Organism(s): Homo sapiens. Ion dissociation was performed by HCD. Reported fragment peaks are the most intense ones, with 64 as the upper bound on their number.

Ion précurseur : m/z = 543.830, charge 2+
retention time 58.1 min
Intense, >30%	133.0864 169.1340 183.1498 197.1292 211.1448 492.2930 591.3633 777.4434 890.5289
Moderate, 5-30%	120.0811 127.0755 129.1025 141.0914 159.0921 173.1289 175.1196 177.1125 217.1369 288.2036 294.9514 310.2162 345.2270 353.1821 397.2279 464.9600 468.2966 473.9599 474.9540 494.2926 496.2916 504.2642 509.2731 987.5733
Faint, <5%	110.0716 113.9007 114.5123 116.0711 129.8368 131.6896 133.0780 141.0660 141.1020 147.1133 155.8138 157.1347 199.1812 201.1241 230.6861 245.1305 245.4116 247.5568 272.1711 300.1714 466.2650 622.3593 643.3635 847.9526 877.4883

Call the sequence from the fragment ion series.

Precursor neutral mass is 1085.645 Da (m/z 543.830, charge state 2+).

Stepping through the y ions from the C-terminus, beginning from water plus a proton (19.018):
y1 175.1196: +156.1018 = R
y2 288.2036: +113.0840 = L/I
y3 345.2270: +57.0234 = G
y4 492.2930: +147.0660 = F
y5 591.3633: +99.0703 = V
y6 777.4434: +186.0801 = W
y7 890.5289: +113.0855 = L/I
y8 987.5733: +97.0444 = P
Beyond the last y ion, up to the whole peptide (MH+): 99.08 = V

The b series goes from the N-terminus, and its starting value is a proton (1.007):
b2 197.1292: +196.1219 = maybe P + V; order not shown
b3 310.2162: +113.0870 = L/I
b4 496.2916: +186.0754 = W

The matched peptide reads VPLWVFGLR and has a calculated mass of 1085.639 Da. The ladders do not distinguish L from I.

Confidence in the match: secure, 99%
Labelled peaks: 777.4434: y6; 591.3633: y5; 890.5289: y7; 183.1498: internal PL-CO; 211.1448: internal PL; 197.1292: b2; 492.2930: y4; 169.1340: a2; 120.0811: immonium F; 175.1196: y1; 288.2036: y2; 494.2926: y8²⁺; 397.2279: internal PLW; 345.2270: y3; 496.2916: b4; 159.0921: immonium W; 468.2966: a4; 987.5733: y8; 310.2162: b3; 643.3635: internal PLWVF; 300.1714: internal LW